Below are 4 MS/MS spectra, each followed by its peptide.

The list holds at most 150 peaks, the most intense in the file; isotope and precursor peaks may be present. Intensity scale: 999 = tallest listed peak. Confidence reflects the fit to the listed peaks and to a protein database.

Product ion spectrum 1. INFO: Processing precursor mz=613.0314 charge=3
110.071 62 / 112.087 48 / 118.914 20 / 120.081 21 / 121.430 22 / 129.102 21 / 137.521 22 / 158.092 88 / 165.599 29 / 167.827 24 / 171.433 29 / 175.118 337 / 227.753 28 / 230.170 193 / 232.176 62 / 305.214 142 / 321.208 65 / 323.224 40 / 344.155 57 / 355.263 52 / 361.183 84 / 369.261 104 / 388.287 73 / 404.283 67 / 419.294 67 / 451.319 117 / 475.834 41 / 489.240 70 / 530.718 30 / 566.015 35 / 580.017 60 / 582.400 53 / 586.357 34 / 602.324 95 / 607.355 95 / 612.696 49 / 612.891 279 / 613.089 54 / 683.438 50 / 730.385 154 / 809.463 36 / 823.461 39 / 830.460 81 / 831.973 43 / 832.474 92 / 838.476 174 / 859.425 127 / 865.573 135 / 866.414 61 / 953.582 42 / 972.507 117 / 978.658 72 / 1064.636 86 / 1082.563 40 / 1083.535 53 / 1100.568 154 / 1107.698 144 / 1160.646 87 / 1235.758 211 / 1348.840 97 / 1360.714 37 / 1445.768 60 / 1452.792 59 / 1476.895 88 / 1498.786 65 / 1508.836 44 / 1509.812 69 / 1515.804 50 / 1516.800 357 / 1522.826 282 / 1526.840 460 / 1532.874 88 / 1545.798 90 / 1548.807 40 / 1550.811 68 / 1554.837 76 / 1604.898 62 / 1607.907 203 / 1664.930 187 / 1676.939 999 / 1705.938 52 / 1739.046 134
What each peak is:
y1+ +R: 175.118
y3+ +GE: 361.183
y4+ +Q: 489.240
y5+ +L: 602.324
y6+ +Q: 730.385
y7+ +E: 859.425
y8+ +L: 972.507
y9+ +Q: 1100.568
b1++ +[+304.2071]-K[+304.2071]: 369.261
b2+ +Q: 865.573
b3+ +L: 978.658
b4+ +E: 1107.698
b5+ +Q: 1235.758
b6+ +L: 1348.840
b7+ +Q: 1476.895
y1-NH3+: 158.092
y3-NH3+: 344.155
y9-H2O+: 1082.563
y9-NH3+: 1083.535
precursor-NH3+++: 607.355
imm(R-NH3): 112.087
cleaved tag: 305.214
Ranking:
1. [+304.2071]-K[+304.2071]QLEQLQGER - almost certain
Calculated monoisotopic mass: 1836.0714 Da; Precursor mass error: +0.5 ppm; Share of listed intensity explained: 30%; Neutral mass: 1836.072 Da

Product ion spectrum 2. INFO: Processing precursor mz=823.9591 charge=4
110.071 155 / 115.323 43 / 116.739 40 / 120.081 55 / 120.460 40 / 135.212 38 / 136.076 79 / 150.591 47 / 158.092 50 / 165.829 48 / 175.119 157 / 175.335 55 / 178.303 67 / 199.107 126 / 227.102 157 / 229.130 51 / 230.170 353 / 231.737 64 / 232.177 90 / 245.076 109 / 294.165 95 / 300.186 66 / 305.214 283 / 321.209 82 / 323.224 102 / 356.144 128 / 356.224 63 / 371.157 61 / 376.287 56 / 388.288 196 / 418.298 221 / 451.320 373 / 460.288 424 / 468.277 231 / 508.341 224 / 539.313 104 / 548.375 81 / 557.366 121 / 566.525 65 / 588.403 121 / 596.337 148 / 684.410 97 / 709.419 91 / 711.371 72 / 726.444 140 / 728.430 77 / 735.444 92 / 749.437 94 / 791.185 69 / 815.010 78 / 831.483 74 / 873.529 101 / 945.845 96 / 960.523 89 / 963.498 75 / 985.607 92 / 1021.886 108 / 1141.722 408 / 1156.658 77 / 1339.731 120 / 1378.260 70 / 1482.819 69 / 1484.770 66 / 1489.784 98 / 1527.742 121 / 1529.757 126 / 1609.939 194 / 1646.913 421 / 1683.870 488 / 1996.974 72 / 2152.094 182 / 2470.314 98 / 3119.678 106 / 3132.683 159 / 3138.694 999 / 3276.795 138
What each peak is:
y1+ +R: 175.119
y4+ +TIA: 460.288
y12+: 1683.870
y14++ +EL: 963.498
y16+ +PE: 2152.094
b1+ +[+304.2071]-Y: 468.277
b2+ +A: 539.313
b3+ +G: 596.337
b4+ +L: 709.419
b5+ +K[+304.2071]: 1141.722
b7++ +PE: 684.410
b9+ +EL: 1609.939
y1-NH3+: 158.092
y2-NH3+: 229.130
precursor++: 1646.913
PEE internal: 356.144
imm(Y): 136.076
cleaved tag: 305.214
Ranking:
1. [+304.2071]-YAGLK[+304.2071]PEELPTC[+45.9877]ESLK[+304.2071]DTIAR - highly likely
From protein: Phosphoglycerate mutase 2 (Pgam2, O70250); Neutral mass: 3291.807 Da

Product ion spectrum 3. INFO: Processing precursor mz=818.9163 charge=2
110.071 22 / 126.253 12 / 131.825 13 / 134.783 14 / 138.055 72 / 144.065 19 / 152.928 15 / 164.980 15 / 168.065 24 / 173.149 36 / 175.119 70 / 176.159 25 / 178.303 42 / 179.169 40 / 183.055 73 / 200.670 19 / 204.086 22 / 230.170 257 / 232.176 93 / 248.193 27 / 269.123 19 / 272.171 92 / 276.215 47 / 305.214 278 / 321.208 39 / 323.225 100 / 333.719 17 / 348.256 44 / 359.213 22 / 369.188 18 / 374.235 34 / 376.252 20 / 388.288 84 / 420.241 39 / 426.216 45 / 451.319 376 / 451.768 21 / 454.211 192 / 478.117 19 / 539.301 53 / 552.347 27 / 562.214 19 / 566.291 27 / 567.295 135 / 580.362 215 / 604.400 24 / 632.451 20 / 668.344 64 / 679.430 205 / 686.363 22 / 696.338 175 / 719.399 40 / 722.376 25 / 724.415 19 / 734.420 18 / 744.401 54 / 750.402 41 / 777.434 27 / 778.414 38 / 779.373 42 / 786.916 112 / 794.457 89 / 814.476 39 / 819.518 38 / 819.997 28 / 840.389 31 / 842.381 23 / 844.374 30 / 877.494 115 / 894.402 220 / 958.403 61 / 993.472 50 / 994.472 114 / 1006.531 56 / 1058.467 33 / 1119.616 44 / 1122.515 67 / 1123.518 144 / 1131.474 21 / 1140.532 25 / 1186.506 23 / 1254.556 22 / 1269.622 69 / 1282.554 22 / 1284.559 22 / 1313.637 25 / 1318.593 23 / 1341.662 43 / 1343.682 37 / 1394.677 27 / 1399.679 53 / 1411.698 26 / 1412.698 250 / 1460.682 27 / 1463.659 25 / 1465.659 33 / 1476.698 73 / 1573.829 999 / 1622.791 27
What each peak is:
y1+ +K[+304.2071]: 451.319
y2+ +E: 580.362
y3+ +V: 679.430
y4+ +D: 794.457
b1+ +[+304.2071]-C[+45.9877]: 454.211
b2+ +L: 567.295
b3+ +E: 696.338
b5+ +M[+15.9949]D: 958.403
b7+ +VE: 1186.506
y4-NH3+: 777.434
y5-CH4SO+: 877.494
y6-CH4SO+: 1006.531
y7-CH4SO+: 1119.616
b4-CH4SO+: 779.373
b5-CH4SO+: 894.402
b6-CH4SO+: 993.472
b7-CH4SO+: 1122.515
a1+: 426.216
a2+: 539.301
a3+: 668.344
precursor-CH4SO++: 786.916
cleaved tag: 305.214
Ranking:
1. [+304.2071]-C[+45.9877]LEM[+15.9949]DVEK[+304.2071] - highly likely
Neutral mass: 1635.818 Da

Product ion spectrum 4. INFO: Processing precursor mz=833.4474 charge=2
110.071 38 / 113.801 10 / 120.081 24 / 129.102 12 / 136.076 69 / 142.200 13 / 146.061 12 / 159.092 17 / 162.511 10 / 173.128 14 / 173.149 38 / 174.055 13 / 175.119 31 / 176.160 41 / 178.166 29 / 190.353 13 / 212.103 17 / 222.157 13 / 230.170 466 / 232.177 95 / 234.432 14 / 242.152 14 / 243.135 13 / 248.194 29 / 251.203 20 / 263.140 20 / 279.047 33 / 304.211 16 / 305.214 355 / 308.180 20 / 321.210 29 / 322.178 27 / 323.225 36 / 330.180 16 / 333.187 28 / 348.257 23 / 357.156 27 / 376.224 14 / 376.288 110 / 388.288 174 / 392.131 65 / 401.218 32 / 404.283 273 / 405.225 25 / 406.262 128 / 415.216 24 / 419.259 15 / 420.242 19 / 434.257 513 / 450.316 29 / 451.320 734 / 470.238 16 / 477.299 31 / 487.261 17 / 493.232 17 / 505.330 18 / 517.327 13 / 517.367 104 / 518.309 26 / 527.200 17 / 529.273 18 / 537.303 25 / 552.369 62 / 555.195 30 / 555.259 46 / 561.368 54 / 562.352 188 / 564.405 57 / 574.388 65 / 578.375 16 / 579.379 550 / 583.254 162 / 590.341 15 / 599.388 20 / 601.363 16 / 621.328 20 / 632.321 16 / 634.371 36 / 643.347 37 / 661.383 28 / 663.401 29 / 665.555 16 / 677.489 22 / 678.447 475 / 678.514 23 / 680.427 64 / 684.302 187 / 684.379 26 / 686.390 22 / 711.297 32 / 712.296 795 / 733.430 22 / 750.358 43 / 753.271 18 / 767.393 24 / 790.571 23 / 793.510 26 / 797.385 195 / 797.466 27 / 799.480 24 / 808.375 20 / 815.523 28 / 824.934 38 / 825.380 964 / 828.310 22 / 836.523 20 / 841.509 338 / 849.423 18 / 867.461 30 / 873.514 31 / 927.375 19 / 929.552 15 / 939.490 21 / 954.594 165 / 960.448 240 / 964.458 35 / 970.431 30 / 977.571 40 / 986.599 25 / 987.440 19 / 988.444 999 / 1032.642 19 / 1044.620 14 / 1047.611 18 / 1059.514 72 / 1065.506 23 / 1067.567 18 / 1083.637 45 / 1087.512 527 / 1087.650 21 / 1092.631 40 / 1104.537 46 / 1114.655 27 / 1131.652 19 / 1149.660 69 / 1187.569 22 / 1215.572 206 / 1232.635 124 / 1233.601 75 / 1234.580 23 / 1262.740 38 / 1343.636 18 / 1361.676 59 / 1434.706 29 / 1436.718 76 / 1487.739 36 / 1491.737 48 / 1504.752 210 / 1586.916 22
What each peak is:
y1+ +K[+304.2071]: 451.320
y2+ +Q: 579.379
y3+ +V: 678.447
y4+ +Y: 841.509
y5+ +L: 954.594
y6+ +E: 1083.637
y7+ +C[+45.9877]: 1232.635
b1+ +[+304.2071]-E: 434.257
b2+ +C[+45.9877]: 583.254
b3+ +E: 712.296
b4+ +L: 825.380
b5+ +Y: 988.444
b6+ +V: 1087.512
b7+ +Q: 1215.572
y2-H2O+: 561.368
y2-NH3+: 562.352
b5-H2O+: 970.431
a1+: 406.262
a2+: 555.259
a3+: 684.302
a4+: 797.385
a5+: 960.448
a6+: 1059.514
a7+: 1187.569
precursor-NH3++: 824.934
EL internal: 243.135
YV internal: 263.140
C[+45.9877]E internal: 279.047
LYV internal: 376.224
C[+45.9877]EL internal: 392.131
C[+45.9877]ELY internal: 555.195
imm(Y): 136.076
cleaved tag: 305.214
Ranking:
1. [+304.2071]-EC[+45.9877]ELYVQK[+304.2071] - highly likely
From protein: cAMP-dependent protein kinase type I-alpha regulatory subunit (Prkar1a, Q9DBC7); Neutral mass: 1664.880 Da

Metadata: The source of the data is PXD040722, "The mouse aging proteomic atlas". This one is from Mus musculus. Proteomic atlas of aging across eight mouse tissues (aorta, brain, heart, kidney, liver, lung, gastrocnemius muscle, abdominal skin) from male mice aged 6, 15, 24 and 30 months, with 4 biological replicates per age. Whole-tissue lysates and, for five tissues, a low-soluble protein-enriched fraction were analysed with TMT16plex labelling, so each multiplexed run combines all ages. Digestion was done with trypsin. Acquisition was done on Orbitrap Fusion Lumos.